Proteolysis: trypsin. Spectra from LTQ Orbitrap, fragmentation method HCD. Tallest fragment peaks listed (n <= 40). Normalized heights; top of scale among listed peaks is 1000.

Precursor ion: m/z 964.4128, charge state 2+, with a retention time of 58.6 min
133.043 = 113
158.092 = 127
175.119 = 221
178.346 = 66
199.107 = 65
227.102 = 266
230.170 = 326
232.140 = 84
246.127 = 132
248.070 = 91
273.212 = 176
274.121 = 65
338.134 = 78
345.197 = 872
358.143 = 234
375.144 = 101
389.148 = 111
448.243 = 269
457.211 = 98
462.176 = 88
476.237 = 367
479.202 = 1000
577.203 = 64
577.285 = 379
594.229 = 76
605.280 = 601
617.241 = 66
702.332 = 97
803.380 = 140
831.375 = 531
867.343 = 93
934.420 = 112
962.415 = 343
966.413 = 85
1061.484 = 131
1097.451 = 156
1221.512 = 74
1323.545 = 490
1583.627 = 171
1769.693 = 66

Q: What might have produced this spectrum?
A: [TMT6plex]-DMEPEMVC[Carbamidomethyl]IDSC[Carbamidomethyl]GR - 0.99

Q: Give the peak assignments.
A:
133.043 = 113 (C(cam) immonium)
158.092 = 127 (y1-NH3)
175.119 = 221 (y1)
178.346 = 66 (?)
199.107 = 65 (EP-CO internal)
227.102 = 266 (EP internal)
230.170 = 326 (cleaved tag)
232.140 = 84 (y2)
246.127 = 132 (C[Carbamidomethyl]I-CO internal)
248.070 = 91 (SC[Carbamidomethyl] internal)
273.212 = 176 (?)
274.121 = 65 (C[Carbamidomethyl]I internal)
338.134 = 78 (?)
345.197 = 872 (b1)
358.143 = 234 (MEP internal)
375.144 = 101 (y3-NH3)
389.148 = 111 (C[Carbamidomethyl]ID internal)
448.243 = 269 (a2)
457.211 = 98 (PEMV internal)
462.176 = 88 (y4-NH3)
476.237 = 367 (b2)
479.202 = 1000 (y4)
577.203 = 64 (y5-NH3)
577.285 = 379 (a3)
594.229 = 76 (y5)
605.280 = 601 (b3)
617.241 = 66 (PEMVC[Carbamidomethyl] internal)
702.332 = 97 (b4)
803.380 = 140 (a5)
831.375 = 531 (b5)
867.343 = 93 (y7)
934.420 = 112 (a6)
962.415 = 343 (b6)
966.413 = 85 (y8)
1061.484 = 131 (b7)
1097.451 = 156 (y9)
1221.512 = 74 (b8)
1323.545 = 490 (y11)
1583.627 = 171 (y13)
1769.693 = 66 (?)

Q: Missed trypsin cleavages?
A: None.

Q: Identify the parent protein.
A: Exosome complex component RRP40 (EXOSC3, Q9NQT5, Homo sapiens), residues 173 to 186 (other genes whose proteins hold it: 1).

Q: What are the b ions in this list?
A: b1, b2, b3, b4, b5, b6, b7 and b8.

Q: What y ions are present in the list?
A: y1, y2, y4, y5, y7, y8, y9, y11 and y13.